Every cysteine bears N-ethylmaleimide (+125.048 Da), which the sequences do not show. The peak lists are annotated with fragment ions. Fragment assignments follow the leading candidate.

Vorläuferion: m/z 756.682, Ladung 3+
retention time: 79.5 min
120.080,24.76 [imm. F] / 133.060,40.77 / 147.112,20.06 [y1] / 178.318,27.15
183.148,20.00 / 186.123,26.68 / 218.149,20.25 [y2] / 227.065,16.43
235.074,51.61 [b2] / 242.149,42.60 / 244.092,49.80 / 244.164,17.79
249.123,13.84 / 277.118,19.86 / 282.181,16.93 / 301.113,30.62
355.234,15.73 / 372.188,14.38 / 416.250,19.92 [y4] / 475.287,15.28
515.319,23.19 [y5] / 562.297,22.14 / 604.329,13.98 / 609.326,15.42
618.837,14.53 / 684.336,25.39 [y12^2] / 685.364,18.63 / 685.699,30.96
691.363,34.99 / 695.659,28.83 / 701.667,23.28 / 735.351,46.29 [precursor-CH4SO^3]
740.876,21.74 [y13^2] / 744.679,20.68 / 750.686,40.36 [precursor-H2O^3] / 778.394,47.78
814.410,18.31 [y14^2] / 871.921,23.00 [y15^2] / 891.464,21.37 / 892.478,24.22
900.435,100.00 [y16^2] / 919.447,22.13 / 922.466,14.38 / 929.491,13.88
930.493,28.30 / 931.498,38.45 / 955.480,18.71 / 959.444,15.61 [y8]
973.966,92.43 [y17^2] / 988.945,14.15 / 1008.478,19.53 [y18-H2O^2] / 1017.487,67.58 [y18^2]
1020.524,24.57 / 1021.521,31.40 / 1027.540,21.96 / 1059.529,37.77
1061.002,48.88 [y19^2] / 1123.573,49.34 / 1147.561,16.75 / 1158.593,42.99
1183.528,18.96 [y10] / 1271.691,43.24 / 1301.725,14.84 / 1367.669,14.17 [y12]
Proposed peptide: M[Oxidation]SSFGDFIALSHTCDVPTAK
Certainty: 99%
PTMs: oxidation on M1
Chemical formula: C99H150N24O33S2
Calculated monoisotopic mass: 2267.0239 Da
Bonds covered: 14 of 19
Order not shown by the fragments: A9-L10, S11-H12, T13-D15, P17-T18

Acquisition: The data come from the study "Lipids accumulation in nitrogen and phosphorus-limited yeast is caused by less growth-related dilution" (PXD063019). Species in the dataset: Yarrowia lipolytica and Rhodotorula toruloides. Recorded for this sample: strain: IFO0880; material: cells; method: label-free data-dependent acquisition, Orbitrap Fusion Lumos. Digest: trypsin. Method used for fragmentation: HCD.